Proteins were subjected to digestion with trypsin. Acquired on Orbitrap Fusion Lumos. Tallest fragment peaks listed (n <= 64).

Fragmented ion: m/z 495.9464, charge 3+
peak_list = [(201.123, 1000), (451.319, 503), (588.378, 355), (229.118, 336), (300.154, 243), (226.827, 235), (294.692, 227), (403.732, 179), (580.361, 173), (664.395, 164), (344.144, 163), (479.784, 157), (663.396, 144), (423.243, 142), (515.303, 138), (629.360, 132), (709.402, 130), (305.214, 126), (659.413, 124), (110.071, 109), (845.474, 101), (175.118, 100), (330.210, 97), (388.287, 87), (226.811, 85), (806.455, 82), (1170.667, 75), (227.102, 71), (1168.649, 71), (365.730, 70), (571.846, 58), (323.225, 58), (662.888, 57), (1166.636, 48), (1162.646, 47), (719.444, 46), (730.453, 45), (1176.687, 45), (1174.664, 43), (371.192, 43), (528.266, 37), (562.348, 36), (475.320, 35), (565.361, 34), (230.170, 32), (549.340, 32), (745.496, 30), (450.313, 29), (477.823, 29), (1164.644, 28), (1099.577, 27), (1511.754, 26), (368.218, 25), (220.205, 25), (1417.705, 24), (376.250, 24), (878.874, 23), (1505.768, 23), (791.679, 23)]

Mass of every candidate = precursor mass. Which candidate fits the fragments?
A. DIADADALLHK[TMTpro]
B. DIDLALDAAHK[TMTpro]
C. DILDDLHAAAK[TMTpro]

B = DIDLALDAAHK[TMTpro].

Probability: 0.99
Fragment annotation: H immonium at 110.071; a2+ at 201.123; b2+ at 229.118; y2++ at 294.692; DLA internal at 300.154; intact tag at 305.214; y3++ at 330.210; b3+ at 344.144; y4++ at 365.730; ALDA internal at 371.192; y5++ at 423.243; y1+ at 451.319; y6++ at 479.784; y7++ at 515.303; b5+ at 528.266; y8++ at 571.846; y2+ at 588.378; y9++ at 629.360; y3+ at 659.413; y4+ at 730.453; y5+ at 845.474